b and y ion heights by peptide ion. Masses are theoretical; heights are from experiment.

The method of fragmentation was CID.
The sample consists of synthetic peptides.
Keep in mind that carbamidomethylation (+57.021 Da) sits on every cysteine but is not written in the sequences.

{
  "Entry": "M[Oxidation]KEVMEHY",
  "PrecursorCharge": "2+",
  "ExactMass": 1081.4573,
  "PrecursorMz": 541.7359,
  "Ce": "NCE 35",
  "peaks": [[182.081, 50, "y_1"], [276.138, 160, "b_2"], [318.148, 70, "b_5^2"], [319.140, 230, "y_2"], [405.180, 220, "b_3"], [448.183, 120, "y_3"], [451.199, 1000, "b_7^2"], [468.218, 70, "y_7^2"], [504.249, 120, "b_4"], [579.223, 250, "y_4"], [635.289, 90, "b_5"], [678.292, 370, "y_5"], [764.332, 290, "b_6"], [807.334, 470, "y_6"], [901.391, 60, "b_7"], [935.429, 30, "y_7"]]
}

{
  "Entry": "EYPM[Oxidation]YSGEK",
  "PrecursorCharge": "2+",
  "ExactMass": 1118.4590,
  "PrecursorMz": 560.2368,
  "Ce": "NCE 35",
  "peaks": [[276.155, 10, "y_2"], [293.113, 30, "b_2"], [333.177, 20, "y_3"], [390.166, 20, "b_3"], [414.184, 1000, "y_7^2"], [420.209, 40, "y_4"], [583.272, 70, "y_5"], [700.265, 10, "b_5"], [730.308, 20, "y_6"], [827.360, 140, "y_7"]]
}

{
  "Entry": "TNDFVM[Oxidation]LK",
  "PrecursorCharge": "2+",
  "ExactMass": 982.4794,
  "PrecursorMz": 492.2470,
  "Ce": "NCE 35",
  "peaks": [[147.113, 82, "y_1"], [216.098, 330, "b_2"], [260.197, 103, "y_2"], [327.188, 21, "y_5^2"], [331.125, 268, "b_3"], [384.702, 31, "y_6^2"], [407.232, 402, "y_3"], [441.723, 103, "y_7^2"], [478.193, 175, "b_4"], [506.301, 546, "y_4"], [577.262, 72, "b_5"], [653.369, 381, "y_5"], [724.297, 52, "b_6"], [768.396, 1000, "y_6"], [837.381, 93, "b_7"], [882.439, 31, "y_7"]]
}

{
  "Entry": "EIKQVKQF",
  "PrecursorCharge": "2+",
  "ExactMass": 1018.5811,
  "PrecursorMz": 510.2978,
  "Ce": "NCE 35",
  "peaks": [[166.086, 124, "y_1"], [243.134, 41, "b_2"], [294.145, 340, "y_2"], [363.729, 124, "b_6^2"], [371.229, 62, "b_3"], [389.235, 474, "y_6^2"], [422.240, 340, "y_3"], [427.758, 423, "b_7^2"], [445.777, 1000, "y_7^2"], [499.287, 72, "b_4"], [521.308, 175, "y_4"], [598.356, 175, "b_5"], [649.367, 258, "y_5"], [726.451, 392, "b_6"], [777.462, 247, "y_6"], [854.509, 82, "b_7"], [890.546, 41, "y_7"]]
}

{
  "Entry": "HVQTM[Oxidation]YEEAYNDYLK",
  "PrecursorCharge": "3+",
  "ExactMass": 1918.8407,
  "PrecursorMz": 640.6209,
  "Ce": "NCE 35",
  "peaks": [[260.197, 40, "y_2"], [307.142, 10, "b_5^2"], [326.669, 20, "y_5^2"], [365.193, 30, "b_3"], [388.673, 30, "b_6^2"], [408.200, 100, "y_6^2"], [423.260, 70, "y_3"], [443.719, 130, "y_7^2"], [453.195, 360, "b_7^2"], [466.241, 50, "b_4"], [508.240, 170, "y_8^2"], [517.716, 650, "b_8^2"], [538.287, 170, "y_4"], [553.235, 830, "b_9^2"], [572.761, 50, "y_9^2"], [613.276, 550, "b_5"], [634.766, 20, "b_10^2"], [652.330, 410, "y_5"], [654.293, 80, "y_10^2"], [691.788, 50, "b_11^2"], [727.811, 10, "y_11^2"], [749.301, 80, "b_12^2"], [776.340, 230, "b_6"], [778.335, 40, "y_12^2"], [815.393, 860, "y_6"], [830.833, 140, "b_13^2"], [842.364, 30, "y_13^2"], [886.430, 380, "y_7"], [887.375, 1000, "b_14^2"], [891.898, 10, "y_14^2"], [905.382, 170, "b_7"], [1015.473, 350, "y_8"], [1034.425, 130, "b_8"], [1105.462, 160, "b_9"], [1144.516, 20, "y_9"], [1307.579, 20, "y_10"]]
}

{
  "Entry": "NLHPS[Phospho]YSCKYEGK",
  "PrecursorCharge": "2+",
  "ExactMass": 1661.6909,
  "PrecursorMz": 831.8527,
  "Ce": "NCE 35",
  "peaks": [[333.177, 20, "y_3"], [365.193, 410, "b_3"], [462.246, 30, "b_4"], [496.240, 70, "y_4"], [517.734, 20, "y_8^2"], [584.236, 30, "b_9^2"], [601.233, 60, "y_9^2"], [624.335, 50, "y_5"], [629.244, 40, "b_5"], [649.760, 50, "y_10^2"], [665.768, 10, "b_10^2"], [718.289, 500, "y_11^2"], [730.289, 70, "b_11^2"], [758.800, 90, "b_12^2"], [774.831, 1000, "y_12^2"], [784.366, 140, "y_6"], [792.308, 110, "b_6"], [871.398, 90, "y_7"], [879.340, 10, "b_7"], [1034.461, 90, "y_8"], [1039.370, 10, "b_8"], [1167.465, 50, "b_9"], [1201.459, 350, "y_9"], [1298.512, 420, "y_10"], [1459.571, 70, "b_11"], [1516.593, 10, "b_12"]]
}

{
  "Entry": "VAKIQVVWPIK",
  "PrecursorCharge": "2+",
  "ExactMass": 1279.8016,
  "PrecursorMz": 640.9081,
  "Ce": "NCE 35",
  "peaks": [[260.197, 20, "y_2"], [299.208, 110, "b_3"], [357.250, 440, "y_3"], [412.292, 440, "b_4"], [511.313, 80, "b_9^2"], [540.350, 120, "b_5"], [543.329, 710, "y_4"], [555.855, 1000, "y_9^2"], [567.855, 20, "b_10^2"], [591.374, 320, "y_10^2"], [738.487, 480, "b_7"], [741.466, 290, "y_6"], [869.524, 840, "y_7"], [924.567, 410, "b_8"], [982.608, 690, "y_8"], [1021.619, 20, "b_9"], [1110.703, 70, "y_9"], [1134.703, 160, "b_10"]]
}

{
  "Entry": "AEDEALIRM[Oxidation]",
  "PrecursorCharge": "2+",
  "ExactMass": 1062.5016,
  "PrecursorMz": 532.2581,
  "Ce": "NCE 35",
  "peaks": [[166.053, 140, "y_1"], [201.087, 190, "b_2"], [316.114, 250, "b_3"], [322.154, 1000, "y_2"], [432.218, 150, "y_7^2"], [435.238, 960, "y_3"], [445.157, 180, "b_4"], [449.735, 150, "b_8^2"], [496.740, 130, "y_8^2"], [516.194, 290, "b_5"], [548.323, 640, "y_4"], [619.360, 500, "y_5"], [629.278, 590, "b_6"], [742.362, 630, "b_7"], [748.402, 190, "y_6"], [863.429, 680, "y_7"], [898.463, 710, "b_8"]]
}